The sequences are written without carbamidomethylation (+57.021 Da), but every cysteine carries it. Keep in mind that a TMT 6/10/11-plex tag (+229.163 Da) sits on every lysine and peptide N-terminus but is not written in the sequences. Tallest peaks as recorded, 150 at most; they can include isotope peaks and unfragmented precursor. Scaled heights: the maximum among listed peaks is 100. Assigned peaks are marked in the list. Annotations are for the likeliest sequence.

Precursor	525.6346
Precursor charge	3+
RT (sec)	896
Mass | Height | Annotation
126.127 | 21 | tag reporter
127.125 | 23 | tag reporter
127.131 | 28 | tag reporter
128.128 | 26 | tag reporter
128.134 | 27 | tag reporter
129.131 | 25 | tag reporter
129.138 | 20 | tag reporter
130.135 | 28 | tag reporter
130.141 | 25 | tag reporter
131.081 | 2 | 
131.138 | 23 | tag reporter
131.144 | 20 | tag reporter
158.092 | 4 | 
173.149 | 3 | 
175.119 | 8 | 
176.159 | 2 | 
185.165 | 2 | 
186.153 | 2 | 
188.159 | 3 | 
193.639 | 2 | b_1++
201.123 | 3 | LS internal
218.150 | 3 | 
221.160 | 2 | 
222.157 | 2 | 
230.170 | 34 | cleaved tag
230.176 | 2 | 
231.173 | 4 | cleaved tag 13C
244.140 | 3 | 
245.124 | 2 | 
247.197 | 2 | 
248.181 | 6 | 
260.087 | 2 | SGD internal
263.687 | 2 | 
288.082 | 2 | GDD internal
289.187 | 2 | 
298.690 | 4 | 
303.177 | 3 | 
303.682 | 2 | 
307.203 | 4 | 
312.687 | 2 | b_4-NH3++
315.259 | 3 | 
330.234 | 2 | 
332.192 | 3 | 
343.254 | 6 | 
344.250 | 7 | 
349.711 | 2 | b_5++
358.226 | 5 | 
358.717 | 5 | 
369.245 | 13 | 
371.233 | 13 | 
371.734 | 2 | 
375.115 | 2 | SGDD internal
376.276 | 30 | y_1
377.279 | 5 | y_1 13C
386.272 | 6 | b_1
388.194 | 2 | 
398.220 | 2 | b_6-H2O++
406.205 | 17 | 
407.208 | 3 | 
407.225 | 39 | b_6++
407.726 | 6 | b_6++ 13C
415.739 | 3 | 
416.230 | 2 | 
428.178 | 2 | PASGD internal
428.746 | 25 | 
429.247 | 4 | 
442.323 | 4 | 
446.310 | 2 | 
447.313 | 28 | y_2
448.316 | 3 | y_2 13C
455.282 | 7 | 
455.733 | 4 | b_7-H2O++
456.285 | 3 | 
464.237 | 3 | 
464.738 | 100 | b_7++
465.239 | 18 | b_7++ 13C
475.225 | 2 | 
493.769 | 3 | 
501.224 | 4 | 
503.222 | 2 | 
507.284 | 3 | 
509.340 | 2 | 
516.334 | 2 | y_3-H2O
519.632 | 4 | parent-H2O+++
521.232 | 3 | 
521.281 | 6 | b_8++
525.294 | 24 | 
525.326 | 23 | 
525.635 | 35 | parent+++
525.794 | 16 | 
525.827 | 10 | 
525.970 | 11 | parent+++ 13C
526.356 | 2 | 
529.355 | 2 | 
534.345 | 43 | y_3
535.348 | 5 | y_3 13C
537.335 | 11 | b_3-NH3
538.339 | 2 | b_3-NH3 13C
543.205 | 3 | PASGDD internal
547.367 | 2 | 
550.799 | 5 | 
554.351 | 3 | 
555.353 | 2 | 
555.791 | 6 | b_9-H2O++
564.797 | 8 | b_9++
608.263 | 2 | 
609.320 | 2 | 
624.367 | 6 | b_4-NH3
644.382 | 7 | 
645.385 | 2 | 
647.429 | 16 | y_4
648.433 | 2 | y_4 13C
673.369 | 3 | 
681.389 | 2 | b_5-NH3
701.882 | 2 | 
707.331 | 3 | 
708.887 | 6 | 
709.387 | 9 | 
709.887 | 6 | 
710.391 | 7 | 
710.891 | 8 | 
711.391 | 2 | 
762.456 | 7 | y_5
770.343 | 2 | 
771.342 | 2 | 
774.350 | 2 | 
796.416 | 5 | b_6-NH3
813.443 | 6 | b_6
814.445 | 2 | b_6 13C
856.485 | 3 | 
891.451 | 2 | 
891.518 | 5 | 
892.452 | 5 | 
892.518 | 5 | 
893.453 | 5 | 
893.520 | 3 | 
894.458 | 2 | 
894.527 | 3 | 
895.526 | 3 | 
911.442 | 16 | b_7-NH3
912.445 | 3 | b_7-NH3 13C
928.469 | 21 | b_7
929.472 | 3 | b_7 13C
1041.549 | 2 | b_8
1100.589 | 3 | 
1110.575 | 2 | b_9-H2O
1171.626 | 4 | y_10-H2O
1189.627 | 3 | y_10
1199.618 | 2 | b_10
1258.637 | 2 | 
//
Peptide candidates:
- RPASGDDLSAK (confidence 0.99)
Modified residues: only the fixed ones; Elemental formula: C61[13C]8H117N17[15N]2O22; Error: -0.6 ppm; Intensity explained: 66%; Backbone bonds with an ion: 7 of 10; Observed mass: 1573.882 Da

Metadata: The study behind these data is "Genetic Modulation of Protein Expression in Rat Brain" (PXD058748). The sample comes from Rattus norvegicus. Recorded for this sample: material: whole brain. Peptides were produced with trypsin as the protease. Instrument: Orbitrap Fusion, HCD.